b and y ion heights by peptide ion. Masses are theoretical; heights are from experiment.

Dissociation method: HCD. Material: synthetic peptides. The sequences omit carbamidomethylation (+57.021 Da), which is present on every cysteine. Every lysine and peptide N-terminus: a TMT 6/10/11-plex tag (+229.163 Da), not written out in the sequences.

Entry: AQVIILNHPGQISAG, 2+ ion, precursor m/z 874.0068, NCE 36
234.108|20 (y3)
301.207|230 (b1)
347.193|30 (y4)
429.266|420 (b2)
528.334|650 (b3)
559.848|280 (b8++)
608.374|30 (b9++)
629.325|320 (y7)
636.885|240 (b10++)
641.418|1000 (b4)
700.914|430 (b11++)
754.502|870 (b5)
757.456|90 (b12++)
766.384|60 (y8)
800.972|70 (b13++)
836.491|40 (b14++)
867.586|660 (b6)
880.427|30 (y9)
981.629|880 (b7)
993.511|20 (y10)
1106.595|20 (y11)
1118.688|210 (b8)
1219.679|20 (y12)

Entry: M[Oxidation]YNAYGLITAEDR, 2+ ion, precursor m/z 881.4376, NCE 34
175.119|1000 (y1)
290.146|447 (y2)
377.206|145 (b1)
419.188|39 (y3)
490.226|79 (y4)
591.273|132 (y5)
654.312|66 (b3)
704.357|53 (y6)
725.349|53 (b4)
817.441|92 (y7)
874.463|355 (y8)
888.412|79 (b5)
945.434|66 (b6)
1037.526|171 (y9)
1058.518|105 (b7)
1108.563|197 (y10)
1171.602|66 (b8)
1222.606|145 (y11)
1385.670|290 (y12)

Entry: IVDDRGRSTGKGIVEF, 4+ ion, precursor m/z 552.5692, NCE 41
166.086|230 (y1)
295.129|10 (y2)
343.254|200 (b1)
347.872|20 (b7+++)
376.882|10 (b8+++)
414.742|20 (b5++)
442.323|120 (b2)
443.253|20 (b6++)
512.633|200 (y12+++)
521.304|10 (b7++)
550.976|700 (y13+++)
557.350|1000 (b3)
564.303|150 (y5)
564.820|80 (b8++)
567.665|30 (b12+++)
605.360|40 (b13+++)
622.341|10 (y15+++)
638.383|10 (b14+++)
643.854|10 (b10++)
672.377|90 (b4)
681.397|10 (b15+++)
690.396|50 (y11++)

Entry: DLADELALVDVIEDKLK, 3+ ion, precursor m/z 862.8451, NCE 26
345.197|250 (b1)
376.276|710 (y1)
423.812|1000 (y3++)
458.281|80 (b2)
481.326|90 (y4++)
489.360|330 (y2)
529.318|160 (b3)
545.847|90 (y5++)
602.389|100 (y6++)
644.345|460 (b4)
651.924|440 (y7++)
758.971|80 (y9++)
851.032|90 (y11++)
957.509|110 (b7)
972.095|400 (y13++)
1029.609|150 (y14++)
1049.588|170 (b15++)
1090.687|100 (y5)
1106.130|170 (b16++)
1121.669|130 (y16++)
1284.688|100 (b10)

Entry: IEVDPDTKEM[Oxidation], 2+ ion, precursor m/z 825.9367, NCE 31
343.254|360 (b1)
472.297|370 (b2)
571.365|160 (b3)
652.354|20 (y3)
678.892|90 (b8++)
686.392|1000 (b4)
743.414|190 (b9++)
753.401|120 (y4)
898.472|120 (b6)
965.481|160 (y6)
1080.508|20 (y7)

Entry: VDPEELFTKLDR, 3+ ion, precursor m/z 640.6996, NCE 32
175.119|353 (y1)
290.146|12 (y2)
329.239|59 (b1)
403.230|12 (y3)
431.271|24 (y5++)
444.266|647 (b2)
504.806|24 (y6++)
561.348|165 (y7++)
625.869|118 (y8++)
670.361|71 (b4)
738.917|1000 (y10++)
759.434|35 (b9++)
796.430|71 (y11++)
799.404|118 (b5)
815.976|24 (b10++)
861.536|12 (y5)
873.490|412 (b11++)
912.488|35 (b6)
1008.604|12 (y6)

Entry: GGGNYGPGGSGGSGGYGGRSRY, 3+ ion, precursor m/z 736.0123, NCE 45
287.192|60 (b1)
338.182|30 (y2)
344.213|70 (b2)
348.183|30 (y6++)
401.235|180 (b3)
425.214|60 (y3)
486.736|10 (y9++)
515.278|1000 (b4)
587.273|10 (y12++)
678.341|300 (b5)
695.358|10 (y6)
735.362|420 (b6)
764.848|30 (y17++)
889.437|20 (b8)
946.458|10 (b9)

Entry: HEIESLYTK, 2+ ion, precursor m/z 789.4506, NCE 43
367.229|590 (b1)
376.276|550 (y1)
477.323|420 (y2)
496.272|1000 (b2)
609.356|290 (b3)
640.387|280 (y3)
738.398|350 (b4)
753.471|130 (y4)
825.430|250 (b5)
840.503|170 (y5)
938.514|130 (b6)
969.545|130 (y6)
1082.630|90 (y7)
1101.578|60 (b7)
1211.672|70 (y8)

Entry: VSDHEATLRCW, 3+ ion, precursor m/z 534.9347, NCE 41
205.097|100 (y1)
334.682|550 (b4++)
365.128|240 (y2)
399.203|300 (b5++)
434.722|140 (b6++)
521.229|190 (y3)
531.298|490 (b3)
536.753|70 (y8++)
634.313|330 (y4)
668.357|200 (b4)
699.854|70 (b10++)
735.361|670 (y5)
806.398|1000 (y6)
935.440|390 (y7)
1072.499|60 (y8)

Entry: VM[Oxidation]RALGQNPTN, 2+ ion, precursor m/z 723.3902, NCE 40
133.061|219 (y1)
234.108|630 (y2)
329.239|356 (b1)
331.161|1000 (y3)
437.263|27 (b6++)
445.204|110 (y4)
476.274|27 (b2)
501.292|96 (b7++)
558.313|288 (b8++)
606.840|82 (b9++)
630.284|27 (y6)
632.375|27 (b3)
657.364|27 (b10++)
703.412|14 (b4)
743.368|14 (y7)
816.496|14 (b5)
873.518|27 (b6)
970.506|55 (y9)
1001.576|27 (b7)
1115.619|55 (b8)

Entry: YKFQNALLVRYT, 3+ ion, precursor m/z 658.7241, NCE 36
120.066|50 (y1)
283.129|100 (y2)
375.749|220 (b2++)
393.234|120 (b1)
439.230|80 (y3)
449.284|170 (b3++)
513.313|370 (b4++)
538.298|120 (y4)
539.306|40 (y9++)
570.334|590 (b5++)
605.853|810 (b6++)
651.382|160 (y5)
662.395|1000 (b7++)
718.937|620 (b8++)
764.466|170 (y6)
768.471|230 (b9++)
791.469|150 (y11++)
835.504|230 (y7)
949.547|190 (y8)
1077.605|50 (y9)
1224.674|70 (y10)

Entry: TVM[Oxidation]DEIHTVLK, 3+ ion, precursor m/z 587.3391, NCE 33
331.218|30 (b1)
376.276|530 (y1)
413.771|500 (y5++)
430.286|70 (b2)
470.313|140 (y6++)
489.360|810 (y2)
534.834|140 (y7++)
536.271|450 (b7++)
577.322|50 (b3)
588.428|750 (y3)
592.348|30 (y8++)
636.329|70 (b9++)
689.476|1000 (y4)
692.349|190 (b4)
821.391|440 (b5)
826.535|180 (y5)
934.475|470 (b6)